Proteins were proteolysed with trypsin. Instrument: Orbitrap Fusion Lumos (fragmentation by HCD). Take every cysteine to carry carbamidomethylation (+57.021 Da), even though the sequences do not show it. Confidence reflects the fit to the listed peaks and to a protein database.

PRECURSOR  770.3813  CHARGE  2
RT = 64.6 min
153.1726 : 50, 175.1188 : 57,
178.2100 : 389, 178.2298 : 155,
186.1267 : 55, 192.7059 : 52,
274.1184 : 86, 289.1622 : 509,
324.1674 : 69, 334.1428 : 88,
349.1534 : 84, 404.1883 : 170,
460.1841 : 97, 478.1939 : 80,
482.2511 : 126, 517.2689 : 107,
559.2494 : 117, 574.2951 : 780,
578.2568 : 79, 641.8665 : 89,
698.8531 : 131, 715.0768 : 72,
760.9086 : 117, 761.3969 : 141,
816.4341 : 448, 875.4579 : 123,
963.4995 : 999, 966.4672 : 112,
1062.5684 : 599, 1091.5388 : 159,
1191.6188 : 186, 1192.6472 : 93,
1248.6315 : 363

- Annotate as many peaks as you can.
  175.12: y1, 289.16: y2, 404.19: y3, 517.27: y4, 574.30: y5, 816.43: y6, 963.50: y7, 482.25: y7++, 1062.57: y8, 1191.62: y9, 1248.63: y10, 349.15: b4, 478.19: b5, 966.47: b8, 274.12: b3-H2O, 460.18: b5-H2O, 559.25: b6-H2O

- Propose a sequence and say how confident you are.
  GSFGEVFK(gg)GIDNR, probability 99%

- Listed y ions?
  y1, y2, y3, y4, y5, y6, y7, y8, y9 and y10.

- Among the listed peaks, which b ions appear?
  b4, b5 and b8.